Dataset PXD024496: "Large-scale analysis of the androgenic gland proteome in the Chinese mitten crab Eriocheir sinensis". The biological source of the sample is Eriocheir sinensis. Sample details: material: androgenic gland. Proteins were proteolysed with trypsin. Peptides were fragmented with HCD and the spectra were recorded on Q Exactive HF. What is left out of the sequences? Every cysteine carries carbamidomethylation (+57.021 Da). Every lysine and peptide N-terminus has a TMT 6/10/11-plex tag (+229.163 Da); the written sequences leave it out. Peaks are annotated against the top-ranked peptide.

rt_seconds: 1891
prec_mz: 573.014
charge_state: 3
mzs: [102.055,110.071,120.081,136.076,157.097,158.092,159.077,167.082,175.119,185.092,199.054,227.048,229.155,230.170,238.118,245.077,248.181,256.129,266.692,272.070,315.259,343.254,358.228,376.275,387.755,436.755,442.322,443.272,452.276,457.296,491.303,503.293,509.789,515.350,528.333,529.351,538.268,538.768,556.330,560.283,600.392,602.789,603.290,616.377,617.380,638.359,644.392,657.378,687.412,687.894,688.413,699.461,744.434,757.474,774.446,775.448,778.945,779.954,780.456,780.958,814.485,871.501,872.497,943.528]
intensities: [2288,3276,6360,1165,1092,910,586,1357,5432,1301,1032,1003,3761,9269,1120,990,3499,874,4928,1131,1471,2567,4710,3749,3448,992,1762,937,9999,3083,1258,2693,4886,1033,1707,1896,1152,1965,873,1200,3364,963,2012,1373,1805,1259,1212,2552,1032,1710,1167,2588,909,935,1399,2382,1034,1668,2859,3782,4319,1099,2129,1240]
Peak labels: 175.119: y1; 266.692: y2^2+; 387.755: y4^2+; 452.276: y5^2+; 509.789: y6^2+; 638.359: y9^2+; 687.894: y10^2+; 343.254: b1; 442.322: b2; 529.351: b3; 600.392: b4; 699.461: b5; 814.485: b6; 943.528: b7; 158.092: y1-NH3; 515.350: y2-NH3; 644.392: y3-NH3; 757.474: y4-NH3; 443.272: y5-H2O^2+; 315.259: a1; 102.055: imm. E; 230.170: intact tag
Best candidate: LVSAVN(+0.98)EIEKR - secure
Modifications: deamidation on N6
Chemical formula: C70[13C]8H135N17[15N]2O23
Calculated monoisotopic mass: 1716.0187 Da
Share of listed intensity explained: 46%
Source protein: Arginine kinase (Q9NH48)
Neutral mass: 1716.020 Da